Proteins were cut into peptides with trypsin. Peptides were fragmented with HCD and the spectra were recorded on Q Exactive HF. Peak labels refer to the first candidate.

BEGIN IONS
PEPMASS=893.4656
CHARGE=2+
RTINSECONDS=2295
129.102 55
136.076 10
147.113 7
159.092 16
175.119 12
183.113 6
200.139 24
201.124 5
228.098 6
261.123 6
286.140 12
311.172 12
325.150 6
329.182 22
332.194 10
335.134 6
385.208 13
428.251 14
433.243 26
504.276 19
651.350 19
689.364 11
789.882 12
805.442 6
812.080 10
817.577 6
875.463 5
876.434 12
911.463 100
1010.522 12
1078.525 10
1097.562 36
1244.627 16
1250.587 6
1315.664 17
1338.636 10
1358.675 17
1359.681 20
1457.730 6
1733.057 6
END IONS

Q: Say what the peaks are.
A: y8 (911.463), y1-H2O (129.102), y10 (1097.562), y4 (433.243), b2 (200.139), b3 (329.182), y12 13C (1359.681), y6 (651.350), y5 (504.276), y12 (1358.675), y11 (1244.627), b4 (428.251), y9 (1010.522), b3-H2O (311.172), b6 (689.364), Imm-Y (136.076), y3 (332.194), y1 (147.113), y13 (1457.730), int PY (261.123), b2-NH3 (183.113), b8 (875.463)

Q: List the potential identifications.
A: AKEVNFSVPYFATGQK
Match confidence: 99%
Runners-up: n/a

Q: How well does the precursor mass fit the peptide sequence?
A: Calculation gives m/z 893.4621, hence an error of +3.9 ppm.